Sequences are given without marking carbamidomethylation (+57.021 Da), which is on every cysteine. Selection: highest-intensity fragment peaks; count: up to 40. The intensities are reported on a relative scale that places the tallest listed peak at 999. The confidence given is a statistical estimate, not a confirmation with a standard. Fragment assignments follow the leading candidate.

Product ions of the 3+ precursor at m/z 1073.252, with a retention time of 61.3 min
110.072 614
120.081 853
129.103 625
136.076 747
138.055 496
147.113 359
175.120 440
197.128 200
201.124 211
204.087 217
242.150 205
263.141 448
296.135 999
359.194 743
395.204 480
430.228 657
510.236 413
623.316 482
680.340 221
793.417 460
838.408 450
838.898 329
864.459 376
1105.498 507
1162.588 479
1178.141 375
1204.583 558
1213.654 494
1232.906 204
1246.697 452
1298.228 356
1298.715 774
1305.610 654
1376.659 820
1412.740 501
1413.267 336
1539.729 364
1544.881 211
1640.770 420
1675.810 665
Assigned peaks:
296.14 b3
120.08 imm F
136.08 imm Y
359.19 y3
430.23 y4
129.10 y1-H2O
110.07 imm H
623.32 b6
395.20 b4
793.42 b8
510.24 b5
864.46 b9
147.11 y1
1298.23 y24^2
680.34 b7
201.12 int SL
242.15 int QL
Proposed peptide: GTHVDLGLASANVDFAFSLYKQLVLKAPDK 0.90
Chemical formula: C148H233N37O43
Theoretical neutral mass: 3216.7183 Da
Bond coverage: 10 of 29
From protein: Alpha-1-antichymotrypsin (SERPINA3, P01011)
Species: Homo sapiens
Observed mass: 3216.734 Da
Residues the ladder does not order: G1-H3, S10-K26, P28-D29

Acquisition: The sample was taken from Homo sapiens. Protein cleavage by trypsin. Fragmentation = HCD.